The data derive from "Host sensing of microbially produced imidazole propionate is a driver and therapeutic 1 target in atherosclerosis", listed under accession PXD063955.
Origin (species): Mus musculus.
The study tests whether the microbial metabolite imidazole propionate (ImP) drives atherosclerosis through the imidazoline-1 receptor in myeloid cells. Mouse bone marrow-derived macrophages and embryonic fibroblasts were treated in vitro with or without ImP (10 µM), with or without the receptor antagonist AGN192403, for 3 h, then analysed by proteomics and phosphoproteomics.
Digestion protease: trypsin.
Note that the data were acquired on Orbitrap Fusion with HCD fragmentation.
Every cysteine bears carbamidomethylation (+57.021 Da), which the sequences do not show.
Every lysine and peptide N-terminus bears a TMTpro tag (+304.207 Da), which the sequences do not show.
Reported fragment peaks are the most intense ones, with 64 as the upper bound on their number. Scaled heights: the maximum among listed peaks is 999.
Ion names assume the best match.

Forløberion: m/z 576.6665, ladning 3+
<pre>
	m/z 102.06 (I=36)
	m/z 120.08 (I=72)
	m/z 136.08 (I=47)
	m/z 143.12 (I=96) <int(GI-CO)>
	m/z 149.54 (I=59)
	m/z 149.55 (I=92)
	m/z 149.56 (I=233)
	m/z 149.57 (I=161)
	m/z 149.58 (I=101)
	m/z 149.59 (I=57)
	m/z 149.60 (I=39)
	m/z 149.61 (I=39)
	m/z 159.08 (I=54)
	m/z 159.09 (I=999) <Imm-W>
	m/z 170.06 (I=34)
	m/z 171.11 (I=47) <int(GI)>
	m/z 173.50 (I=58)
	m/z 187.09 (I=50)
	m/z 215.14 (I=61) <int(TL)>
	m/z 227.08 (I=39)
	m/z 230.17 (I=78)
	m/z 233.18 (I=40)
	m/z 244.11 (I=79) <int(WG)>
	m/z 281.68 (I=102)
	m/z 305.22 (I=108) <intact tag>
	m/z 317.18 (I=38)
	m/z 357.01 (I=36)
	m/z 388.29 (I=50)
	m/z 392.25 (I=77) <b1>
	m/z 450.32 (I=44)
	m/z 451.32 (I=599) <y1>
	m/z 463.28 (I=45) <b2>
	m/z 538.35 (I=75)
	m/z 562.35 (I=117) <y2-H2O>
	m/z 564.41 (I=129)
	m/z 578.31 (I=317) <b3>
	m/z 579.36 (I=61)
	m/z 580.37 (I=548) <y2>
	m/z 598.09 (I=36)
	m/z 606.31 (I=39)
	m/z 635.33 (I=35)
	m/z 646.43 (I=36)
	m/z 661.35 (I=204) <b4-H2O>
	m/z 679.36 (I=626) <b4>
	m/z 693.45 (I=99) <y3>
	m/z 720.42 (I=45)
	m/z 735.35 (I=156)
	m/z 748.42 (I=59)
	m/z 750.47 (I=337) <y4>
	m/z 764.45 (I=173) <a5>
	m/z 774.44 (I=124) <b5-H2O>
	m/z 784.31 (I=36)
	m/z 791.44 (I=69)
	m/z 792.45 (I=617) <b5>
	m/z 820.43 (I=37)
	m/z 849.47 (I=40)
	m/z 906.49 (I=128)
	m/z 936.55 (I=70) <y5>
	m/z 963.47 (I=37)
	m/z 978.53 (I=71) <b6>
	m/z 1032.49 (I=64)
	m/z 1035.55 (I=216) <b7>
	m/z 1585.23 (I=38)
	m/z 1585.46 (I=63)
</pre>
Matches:
#1 SADTLWGIQ[+0.9840]K (0.99)
Calculated mass: 1726.9751 Da
Mass error: +1.5 ppm
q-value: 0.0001
Source protein: L-lactate dehydrogenase A chain (Ldha, P06151)